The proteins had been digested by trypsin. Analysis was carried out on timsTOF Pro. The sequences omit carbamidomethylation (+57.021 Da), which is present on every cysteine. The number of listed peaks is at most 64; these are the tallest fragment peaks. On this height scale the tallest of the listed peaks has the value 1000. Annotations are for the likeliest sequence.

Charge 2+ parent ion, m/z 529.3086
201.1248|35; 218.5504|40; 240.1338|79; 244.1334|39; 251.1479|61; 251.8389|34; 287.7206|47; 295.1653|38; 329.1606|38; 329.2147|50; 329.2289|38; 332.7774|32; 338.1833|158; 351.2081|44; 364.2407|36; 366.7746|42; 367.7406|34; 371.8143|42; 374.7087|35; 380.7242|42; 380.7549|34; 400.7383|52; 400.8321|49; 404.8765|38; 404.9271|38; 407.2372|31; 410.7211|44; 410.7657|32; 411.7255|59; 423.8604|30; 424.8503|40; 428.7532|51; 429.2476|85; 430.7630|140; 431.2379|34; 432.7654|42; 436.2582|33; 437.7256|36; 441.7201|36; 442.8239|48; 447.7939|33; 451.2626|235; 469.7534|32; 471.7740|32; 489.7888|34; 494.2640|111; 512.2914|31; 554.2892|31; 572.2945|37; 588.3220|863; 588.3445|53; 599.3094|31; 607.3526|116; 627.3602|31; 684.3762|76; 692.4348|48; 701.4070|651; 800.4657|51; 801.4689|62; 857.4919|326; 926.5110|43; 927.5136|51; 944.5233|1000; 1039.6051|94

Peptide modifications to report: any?
None to report.

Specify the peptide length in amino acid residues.
9 residues.

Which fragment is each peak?
m/z 944.5233: y8
m/z 588.3220: y4
m/z 701.4070: y5
m/z 857.4919: y7
m/z 451.2626: y3
m/z 338.1833: y2
m/z 607.3526: b6
m/z 429.2476: y7 2+
m/z 240.1338: b3-H2O
m/z 684.3762: y5-NH3
m/z 251.1479: int LH
m/z 400.7383: y6 2+
m/z 800.4657: y6
m/z 927.5136: y8-NH3
m/z 351.2081: y5 2+
m/z 926.5110: y8-H2O
m/z 201.1248: b2
m/z 407.2372: int GVLH

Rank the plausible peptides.
LSGVLHIYR (99%)

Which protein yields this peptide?
Phosphatidylinositol-glycan-specific phospholipase D (GPLD1, P80109), residues 827 to 835.

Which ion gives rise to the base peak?
Ion: y8. m/z: 944.5233. Corresponds to the last 8 residues (SGVLHIYR), charge 1+.

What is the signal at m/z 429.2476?
What appears at m/z 429.2476 is y7 2+, namely the last 7 residues (GVLHIYR), charge 2+.